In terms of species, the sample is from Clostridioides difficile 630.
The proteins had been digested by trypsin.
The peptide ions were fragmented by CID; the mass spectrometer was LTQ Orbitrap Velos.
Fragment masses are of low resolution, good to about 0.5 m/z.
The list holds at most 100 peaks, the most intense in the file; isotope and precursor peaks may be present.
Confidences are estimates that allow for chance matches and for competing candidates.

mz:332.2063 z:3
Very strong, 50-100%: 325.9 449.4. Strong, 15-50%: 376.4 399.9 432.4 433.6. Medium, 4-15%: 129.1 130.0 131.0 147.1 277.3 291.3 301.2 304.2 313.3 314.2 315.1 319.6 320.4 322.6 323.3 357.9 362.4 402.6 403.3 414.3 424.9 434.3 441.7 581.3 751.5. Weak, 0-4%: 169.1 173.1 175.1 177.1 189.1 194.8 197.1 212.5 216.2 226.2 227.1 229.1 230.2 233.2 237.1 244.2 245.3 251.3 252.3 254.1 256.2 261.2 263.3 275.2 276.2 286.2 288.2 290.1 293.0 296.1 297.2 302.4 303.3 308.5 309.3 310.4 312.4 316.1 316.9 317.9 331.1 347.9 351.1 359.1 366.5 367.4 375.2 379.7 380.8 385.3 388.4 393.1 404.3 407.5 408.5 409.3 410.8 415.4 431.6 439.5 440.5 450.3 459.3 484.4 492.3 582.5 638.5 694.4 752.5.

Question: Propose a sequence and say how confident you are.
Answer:
1. PVRVEIGPK, 99%

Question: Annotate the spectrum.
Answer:
- y1-H2O+, 129.1
- y1+, 147.1
- b2+, 197.1
- y2+, 244.2
- b5++, 291.3
- y3+, 301.2
- p-H2O+++, 325.9
- b7++, 376.4
- y7++, 399.9
- y4+, 414.3
- y8++, 449.4
- b5+, 581.3
- b5+ iso1, 582.5
- b6+, 694.4
- b7+, 751.5
- b7+ iso1, 752.5